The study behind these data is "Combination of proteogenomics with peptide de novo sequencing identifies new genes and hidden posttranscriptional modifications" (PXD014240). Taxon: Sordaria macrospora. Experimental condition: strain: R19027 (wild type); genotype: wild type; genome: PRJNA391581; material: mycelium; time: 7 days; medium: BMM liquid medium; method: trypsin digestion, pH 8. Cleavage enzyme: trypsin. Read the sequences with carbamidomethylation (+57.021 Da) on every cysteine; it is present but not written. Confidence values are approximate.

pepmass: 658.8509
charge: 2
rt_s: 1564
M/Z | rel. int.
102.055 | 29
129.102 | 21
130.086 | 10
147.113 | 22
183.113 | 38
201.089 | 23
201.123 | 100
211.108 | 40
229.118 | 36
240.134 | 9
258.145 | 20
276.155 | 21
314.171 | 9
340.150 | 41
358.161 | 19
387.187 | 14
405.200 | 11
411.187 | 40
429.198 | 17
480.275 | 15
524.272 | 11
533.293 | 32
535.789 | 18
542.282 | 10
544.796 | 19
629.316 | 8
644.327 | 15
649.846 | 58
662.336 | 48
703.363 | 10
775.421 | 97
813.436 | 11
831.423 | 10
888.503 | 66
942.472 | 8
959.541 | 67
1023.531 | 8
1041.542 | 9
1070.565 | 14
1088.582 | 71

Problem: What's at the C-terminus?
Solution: Lysine, written K.

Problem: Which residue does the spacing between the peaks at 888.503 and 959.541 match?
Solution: The two peaks differ by 71.038; this matches alanine (A), residue mass 71.037.

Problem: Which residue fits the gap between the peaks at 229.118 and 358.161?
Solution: The peaks are 129.043 apart, matching glutamate (E) with residue mass 129.043.

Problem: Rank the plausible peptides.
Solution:
  EVEALLEKEEK [99%]

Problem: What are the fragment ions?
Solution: 102.055 (a1), 129.102 (y1-H2O), 130.086 (y1-NH3), 147.113 (y1), 201.089 (internal-EA), 201.123 (a2), 211.108 (b2-H2O), 229.118 (b2), 258.145 (y2-H2O), 276.155 (y2), 314.171 (internal-EAL), 340.150 (b3-H2O), 358.161 (b3), 387.187 (y3-H2O), 405.200 (y3), 411.187 (b4-H2O), 429.198 (b4), 480.275 (y8²⁺), 524.272 (b5-H2O), 533.293 (y4), 535.789 (y9-H2O²⁺), 542.282 (b5), 544.796 (y9²⁺), 644.327 (y5-H2O), 649.846 (p-H2O²⁺), 662.336 (y5), 775.421 (y6), 888.503 (y7), 959.541 (y8), 1023.531 (b9-H2O), 1041.542 (b9), 1070.565 (y9-H2O), 1088.582 (y9)

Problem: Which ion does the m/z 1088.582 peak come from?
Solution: m/z 1088.582 is assigned as y9, that is, the last 9 residues (EALLEKEEK), charge 1+.

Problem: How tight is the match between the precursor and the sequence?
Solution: Theoretical m/z 658.8508; mass error +0.1 ppm.

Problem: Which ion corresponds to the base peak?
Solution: The peak at m/z 201.123 is assigned to a2, which represents the first 2 residues (EV), charge 1+, minus CO.